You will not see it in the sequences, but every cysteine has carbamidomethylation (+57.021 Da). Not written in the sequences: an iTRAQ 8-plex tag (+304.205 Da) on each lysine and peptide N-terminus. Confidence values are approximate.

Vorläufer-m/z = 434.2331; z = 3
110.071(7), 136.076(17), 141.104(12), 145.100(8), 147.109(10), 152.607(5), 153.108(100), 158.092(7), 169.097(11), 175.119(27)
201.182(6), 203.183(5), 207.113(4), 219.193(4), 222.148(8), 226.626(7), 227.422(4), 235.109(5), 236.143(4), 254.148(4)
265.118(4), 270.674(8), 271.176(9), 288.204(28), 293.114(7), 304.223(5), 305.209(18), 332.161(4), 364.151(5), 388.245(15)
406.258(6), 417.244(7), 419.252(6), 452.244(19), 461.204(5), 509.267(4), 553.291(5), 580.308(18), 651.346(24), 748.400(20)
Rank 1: M[Oxidation]TPAYEIR (prob. 99%)
Monoisotopic mass: 1299.6800 Da | Precursor error: -1.9 ppm | Share of listed intensity explained: 41% | Cleavages seen: 7 of 7 | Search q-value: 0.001 | Precursor neutral mass: 1299.677 Da | Residues whose order the peaks leave open: none
Matched peaks: {"136.076": "immonium Y", "158.092": "y1-NH3", "175.119": "y1", "271.176": "y2-NH3", "288.204": "y2", "332.161": "int. PAY", "364.151": "int. AYE", "417.244": "y3", "452.244": "b1", "461.204": "int. PAYE", "553.291": "b2", "580.308": "y4", "651.346": "y5", "748.400": "y6"}

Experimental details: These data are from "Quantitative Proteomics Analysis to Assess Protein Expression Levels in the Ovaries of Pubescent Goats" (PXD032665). Source organism: Capra hircus. The sample: strain: Anhui white goat; material: ovary; itraq mix: prepubertal and pubertal ovaries. Protease: trypsin. Analysis was carried out on Q Exactive HF.